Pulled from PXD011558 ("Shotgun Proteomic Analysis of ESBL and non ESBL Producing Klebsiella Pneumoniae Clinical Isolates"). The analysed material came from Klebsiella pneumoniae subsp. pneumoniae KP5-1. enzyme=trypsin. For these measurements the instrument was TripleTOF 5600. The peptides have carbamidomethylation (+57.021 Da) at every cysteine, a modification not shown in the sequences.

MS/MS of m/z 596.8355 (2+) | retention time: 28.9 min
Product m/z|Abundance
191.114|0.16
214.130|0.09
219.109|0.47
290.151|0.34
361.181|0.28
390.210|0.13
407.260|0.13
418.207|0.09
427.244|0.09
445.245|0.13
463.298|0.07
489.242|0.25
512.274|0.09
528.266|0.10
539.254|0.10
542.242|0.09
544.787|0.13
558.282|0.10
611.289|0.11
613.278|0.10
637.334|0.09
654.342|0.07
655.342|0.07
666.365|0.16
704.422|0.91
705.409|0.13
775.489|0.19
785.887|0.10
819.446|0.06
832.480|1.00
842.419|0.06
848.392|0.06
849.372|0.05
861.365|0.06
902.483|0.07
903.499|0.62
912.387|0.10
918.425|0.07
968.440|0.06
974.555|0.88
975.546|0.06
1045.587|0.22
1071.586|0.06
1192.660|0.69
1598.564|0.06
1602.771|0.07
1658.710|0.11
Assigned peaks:
407.260 → y3 +FIK
704.422 → y6 +PVT
832.480 → y8 +GA
903.499 → y9 +A
974.555 → y10 +A
1045.587 → y11 +A
219.109 → b2 +FA
290.151 → b3 +A
361.181 → b4 +A
418.207 → b5 +G
489.242 → b6 +A
191.114 → a2
390.210 → a5
1192.660 → parent
445.245 → internal PVTF
975.546 → y10 isotope
Possible sequences: {"FAAAGAPVTFIK": "99%"}
Molecular formula: C58H89N13O14
Matched intensity: 69%
Cleavages seen: 7 of 11
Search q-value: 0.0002
Precursor neutral mass: 1191.656 Da